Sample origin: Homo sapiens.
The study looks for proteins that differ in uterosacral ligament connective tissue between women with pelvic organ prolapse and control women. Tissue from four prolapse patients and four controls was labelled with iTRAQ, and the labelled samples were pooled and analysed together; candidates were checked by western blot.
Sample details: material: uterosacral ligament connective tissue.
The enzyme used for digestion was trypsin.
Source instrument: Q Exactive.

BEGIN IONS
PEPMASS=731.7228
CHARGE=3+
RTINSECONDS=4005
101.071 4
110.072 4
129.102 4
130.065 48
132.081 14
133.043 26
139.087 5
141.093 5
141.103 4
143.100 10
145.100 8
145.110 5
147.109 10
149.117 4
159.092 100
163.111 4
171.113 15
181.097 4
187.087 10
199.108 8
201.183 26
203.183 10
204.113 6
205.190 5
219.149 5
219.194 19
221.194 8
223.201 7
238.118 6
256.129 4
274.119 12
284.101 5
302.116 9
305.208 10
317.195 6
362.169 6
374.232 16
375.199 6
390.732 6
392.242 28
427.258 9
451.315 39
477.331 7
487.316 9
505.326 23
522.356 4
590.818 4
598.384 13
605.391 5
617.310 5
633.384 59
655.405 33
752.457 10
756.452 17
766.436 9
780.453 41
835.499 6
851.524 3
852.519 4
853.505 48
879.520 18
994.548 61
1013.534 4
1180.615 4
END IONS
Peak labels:
mz,ion
451.315,y(1) +K[iTRAQ8plex]
598.384,y(2) +F
655.405,y(3) +G
756.452,y(4) +T
853.505,y(5) +P
427.258,y(5)^2
1013.534,y(6) +C[Carbamidomethyl]
392.242,b(1) +[iTRAQ8plex]-S
505.326,b(2) +I
633.384,b(3) +Q
780.453,b(4) +F
879.520,b(5) +V
994.548,b(6) +D
1180.615,b(7) +W
835.499,y(5)-H2O
487.316,b(2)-H2O
477.331,a(2)
605.391,a(3)
752.457,a(4)
851.524,a(5)
171.113,int(PT-CO)
181.097,int(PT-H2O)
199.108,int(PT)
238.118,int(PTG-H2O)
256.129,int(PTG)
362.169,int(FVD)
375.199,int(QFV)
101.071,immonium Q
133.043,immonium C(cam)
159.092,immonium W
305.208,intact tag
Putative peptide: [iTRAQ8plex]-SIQFVDWC[Carbamidomethyl]PTGFK[iTRAQ8plex] (prob. 0.99)
Mods: an iTRAQ 8-plex tag on the N-terminus, carbamidomethylation on C8 and an iTRAQ 8-plex tag on K13; Molecular formula: C88[13C]14H153N23[15N]2O26S; Monoisotopic mass: 2192.1550 Da; Matched intensity: 67%; Backbone bonds with an ion: 12 of 12; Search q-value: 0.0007; Order not fixed by the main ion series: none